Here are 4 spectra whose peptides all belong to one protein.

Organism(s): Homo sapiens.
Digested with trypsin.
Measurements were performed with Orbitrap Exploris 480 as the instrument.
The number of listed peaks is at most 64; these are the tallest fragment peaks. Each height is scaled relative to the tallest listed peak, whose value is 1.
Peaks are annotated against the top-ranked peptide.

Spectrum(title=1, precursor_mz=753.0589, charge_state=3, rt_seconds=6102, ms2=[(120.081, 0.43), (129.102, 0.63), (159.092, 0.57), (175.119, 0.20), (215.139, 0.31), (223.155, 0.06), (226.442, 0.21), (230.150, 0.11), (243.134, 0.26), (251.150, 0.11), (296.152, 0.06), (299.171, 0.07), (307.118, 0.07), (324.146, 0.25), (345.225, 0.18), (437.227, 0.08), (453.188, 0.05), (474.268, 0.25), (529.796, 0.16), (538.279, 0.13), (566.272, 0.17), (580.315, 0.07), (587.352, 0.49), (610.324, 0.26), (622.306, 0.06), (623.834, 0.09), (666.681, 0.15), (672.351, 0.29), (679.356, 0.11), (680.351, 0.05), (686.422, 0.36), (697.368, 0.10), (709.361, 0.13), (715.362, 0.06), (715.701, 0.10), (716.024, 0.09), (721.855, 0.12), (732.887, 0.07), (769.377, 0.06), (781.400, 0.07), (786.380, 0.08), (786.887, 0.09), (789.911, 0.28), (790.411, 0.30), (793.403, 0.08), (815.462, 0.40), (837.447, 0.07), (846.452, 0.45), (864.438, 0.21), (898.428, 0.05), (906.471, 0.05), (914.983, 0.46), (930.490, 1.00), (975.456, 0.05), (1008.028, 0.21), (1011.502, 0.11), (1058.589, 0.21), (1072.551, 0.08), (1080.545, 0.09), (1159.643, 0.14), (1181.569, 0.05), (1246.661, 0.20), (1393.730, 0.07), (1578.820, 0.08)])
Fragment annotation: 175.12 -> y_1 +R | 345.23 -> y_3 +AV | 474.27 -> y_4 +E | 587.35 -> y_5 +I | 686.42 -> y_6 +V | 815.46 -> y_7 +E | 930.49 -> y_8 +D | 1058.59 -> y_9 +K | 529.80 -> y_9^2 | 1159.64 -> y_10 +T | 580.32 -> y_10^2 | 1246.66 -> y_11 +S | 623.83 -> y_11^2 | 1393.73 -> y_12 +F | 697.37 -> y_12^2 | 732.89 -> y_13^2 +A | 1578.82 -> y_14 +N | 789.91 -> y_14^2 | 846.45 -> y_15^2 +L | 914.98 -> y_16^2 +H | 610.32 -> y_16^3 | 1008.03 -> y_17^2 +W | 672.35 -> y_17^3 | 1072.55 -> y_18^2 +E | 715.36 -> y_18^3 | 243.13 -> b_2 +IE | 566.27 -> b_4 +WH | 679.36 -> b_5 +L | 793.40 -> b_6 +N | 864.44 -> b_7 +A | 1011.50 -> b_8 +F | 721.86 -> b_12^2 | 786.38 -> b_13^2 +E | 781.40 -> y_14-17^2 | 837.45 -> y_15-18^2 | 906.47 -> y_16-17^2 | 1181.57 -> b_10-18 | 215.14 -> a_2 | 538.28 -> a_4 | 223.16 -> HL-28 internal | 230.15 -> TK internal | 251.15 -> HL internal | 296.15 -> WH-28 internal | 299.17 -> LNA internal | 324.15 -> WH internal | 437.23 -> WHL internal | 453.19 -> EWH internal | 120.08 -> immonium F | 159.09 -> immonium W | 715.70 -> y_18^3 13C | 786.89 -> b_13^2 13C | 790.41 -> y_14^2 13C
Assignment: IEWHLNAFSTKDEVIEAVR
Assignment confidence: 0.99

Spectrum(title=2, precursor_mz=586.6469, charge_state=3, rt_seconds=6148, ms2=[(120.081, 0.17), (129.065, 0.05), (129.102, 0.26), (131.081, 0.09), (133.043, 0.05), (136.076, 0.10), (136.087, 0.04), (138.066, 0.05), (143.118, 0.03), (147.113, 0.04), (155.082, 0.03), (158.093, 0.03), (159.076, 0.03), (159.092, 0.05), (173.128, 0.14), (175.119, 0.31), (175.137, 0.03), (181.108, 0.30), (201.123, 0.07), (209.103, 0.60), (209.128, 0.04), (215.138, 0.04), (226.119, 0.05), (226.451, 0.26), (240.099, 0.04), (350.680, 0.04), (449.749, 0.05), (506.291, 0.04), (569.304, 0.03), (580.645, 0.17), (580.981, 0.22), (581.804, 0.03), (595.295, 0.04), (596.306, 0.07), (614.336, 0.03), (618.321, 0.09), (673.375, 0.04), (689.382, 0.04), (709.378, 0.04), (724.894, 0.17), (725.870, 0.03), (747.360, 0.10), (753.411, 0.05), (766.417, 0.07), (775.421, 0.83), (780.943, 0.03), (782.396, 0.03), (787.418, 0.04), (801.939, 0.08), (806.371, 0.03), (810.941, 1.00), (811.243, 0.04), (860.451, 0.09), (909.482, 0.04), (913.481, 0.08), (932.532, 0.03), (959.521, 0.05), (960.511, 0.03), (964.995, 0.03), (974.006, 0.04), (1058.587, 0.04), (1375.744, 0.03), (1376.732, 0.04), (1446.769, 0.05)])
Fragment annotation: 175.12 -> y_1 +R | 618.32 -> y_5 | 747.36 -> y_6 +E | 860.45 -> y_7 +I | 959.52 -> y_8 +V | 1058.59 -> y_9 +V | 689.38 -> y_11^2 +YR | 724.89 -> y_12^2 +A | 775.42 -> y_13^2 +T | 810.94 -> y_14^2 +A | 209.10 -> b_2 +HA | 350.68 -> b_6^2 | 449.75 -> b_8^2 +VV | 506.29 -> b_9^2 +I | 614.34 -> b_11^2 +ES | 158.09 -> y_1-17 | 766.42 -> y_13-18^2 | 801.94 -> y_14-18^2 | 782.40 -> b_7-17 | 181.11 -> a_2 | 580.65 -> p-18^3 | 580.98 -> p-17^3 | 173.13 -> SL-28 internal | 201.12 -> SL internal | 136.08 -> immonium Y
Assignment: HATAYRVVIESLQDR
Assignment confidence: 0.99

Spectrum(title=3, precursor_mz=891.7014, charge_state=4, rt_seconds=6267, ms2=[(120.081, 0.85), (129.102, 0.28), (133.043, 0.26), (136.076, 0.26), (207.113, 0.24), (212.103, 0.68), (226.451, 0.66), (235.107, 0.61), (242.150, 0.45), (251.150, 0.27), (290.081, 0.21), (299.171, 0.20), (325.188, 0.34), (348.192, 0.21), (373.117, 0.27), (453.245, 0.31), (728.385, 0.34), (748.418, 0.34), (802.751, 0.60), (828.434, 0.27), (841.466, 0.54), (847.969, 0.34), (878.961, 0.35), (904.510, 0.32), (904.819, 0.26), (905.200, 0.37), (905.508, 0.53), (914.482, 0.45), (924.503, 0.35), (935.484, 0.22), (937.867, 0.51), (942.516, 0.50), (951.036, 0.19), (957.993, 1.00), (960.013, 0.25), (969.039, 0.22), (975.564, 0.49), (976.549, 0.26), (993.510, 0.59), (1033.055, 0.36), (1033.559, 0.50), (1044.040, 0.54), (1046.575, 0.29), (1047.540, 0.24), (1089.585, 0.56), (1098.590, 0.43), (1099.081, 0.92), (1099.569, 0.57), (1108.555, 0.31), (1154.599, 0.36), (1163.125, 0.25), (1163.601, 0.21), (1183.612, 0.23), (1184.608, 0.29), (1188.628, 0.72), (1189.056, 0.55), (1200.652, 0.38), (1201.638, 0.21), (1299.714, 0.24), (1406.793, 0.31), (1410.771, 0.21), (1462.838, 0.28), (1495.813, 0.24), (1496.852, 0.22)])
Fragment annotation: 935.48 -> y_9 | 1299.71 -> y_12 +VHK | 748.42 -> y_14^2 +PV | 828.43 -> y_15^2 +C[Carbamidomethyl] | 878.96 -> y_16^2 +T | 914.48 -> y_17^2 +A | 957.99 -> y_18^2 +S | 993.51 -> y_19^2 +A | 1044.04 -> y_20^2 +T | 1108.56 -> y_21^2 +E | 728.39 -> b_6 | 841.47 -> b_7 +I | 942.52 -> b_8 +T | 1089.59 -> b_9 +F | 129.10 -> y_1-18 | 1183.61 -> y_11-17 | 924.50 -> b_8-18 | 242.15 -> LAG internal | 348.19 -> TFV internal | 120.08 -> immonium F | 133.04 -> immonium C(cam) | 1184.61 -> y_11-17 13C
Assignment: KIEDELITFVC[Carbamidomethyl]ETASATC[Carbamidomethyl]PVVHKDGIDLAGFK
Assignment confidence: 0.99

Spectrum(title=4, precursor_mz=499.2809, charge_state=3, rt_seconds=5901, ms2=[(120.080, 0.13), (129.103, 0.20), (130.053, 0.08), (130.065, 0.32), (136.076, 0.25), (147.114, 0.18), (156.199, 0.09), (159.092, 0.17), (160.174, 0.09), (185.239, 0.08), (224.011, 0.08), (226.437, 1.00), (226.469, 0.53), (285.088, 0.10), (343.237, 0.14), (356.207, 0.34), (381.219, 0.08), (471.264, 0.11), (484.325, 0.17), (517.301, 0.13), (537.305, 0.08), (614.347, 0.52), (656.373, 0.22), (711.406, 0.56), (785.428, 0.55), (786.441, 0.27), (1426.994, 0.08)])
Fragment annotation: 147.11 -> y_1 +K | 343.24 -> y_3 +PV | 517.30 -> y_5 +SS | 614.35 -> y_6 +P | 711.41 -> y_7 +P | 356.21 -> y_7^2 | 484.33 -> b_4 | 785.43 -> b_6 +WD | 129.10 -> y_1-18 | 159.09 -> immonium W
Assignment: LRITWDPPSSPVK
Assignment confidence: 0.99

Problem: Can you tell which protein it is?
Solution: Collagen alpha-1(XIV) chain (COL14A1, Q05707).